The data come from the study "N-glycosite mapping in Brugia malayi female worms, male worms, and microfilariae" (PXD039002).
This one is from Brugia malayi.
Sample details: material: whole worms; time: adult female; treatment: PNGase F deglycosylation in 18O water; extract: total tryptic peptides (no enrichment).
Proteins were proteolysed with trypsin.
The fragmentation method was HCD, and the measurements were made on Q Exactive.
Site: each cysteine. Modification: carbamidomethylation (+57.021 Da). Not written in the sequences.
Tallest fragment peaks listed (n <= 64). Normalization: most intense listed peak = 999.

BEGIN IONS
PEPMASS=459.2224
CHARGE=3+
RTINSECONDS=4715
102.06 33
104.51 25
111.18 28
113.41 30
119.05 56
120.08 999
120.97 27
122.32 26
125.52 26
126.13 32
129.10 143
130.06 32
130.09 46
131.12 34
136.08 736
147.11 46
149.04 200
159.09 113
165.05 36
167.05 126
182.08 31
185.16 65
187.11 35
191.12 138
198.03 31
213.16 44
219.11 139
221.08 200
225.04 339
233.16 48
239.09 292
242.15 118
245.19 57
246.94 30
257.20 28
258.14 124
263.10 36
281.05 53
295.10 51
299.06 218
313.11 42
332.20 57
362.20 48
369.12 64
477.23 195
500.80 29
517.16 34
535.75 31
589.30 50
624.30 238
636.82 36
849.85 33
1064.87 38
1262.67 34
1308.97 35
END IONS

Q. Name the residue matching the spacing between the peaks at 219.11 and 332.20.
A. Gap 113.09: leucine or isoleucine (L/I), residue mass 113.08.

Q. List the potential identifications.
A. AFLQEYFDSQK (confident, 99%)

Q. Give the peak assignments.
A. 102.06: imm E, 120.08: imm F, 129.10: y(1)-H2O, 130.09: y(1)-NH3, 136.08: imm Y, 147.11: y(1), 191.12: a(2), 219.11: b(2), 242.15: int(LQ), 258.14: y(2)-NH3, 263.10: int(FD), 332.20: b(3), 362.20: y(3), 477.23: y(4), 589.30: b(5), 624.30: y(5)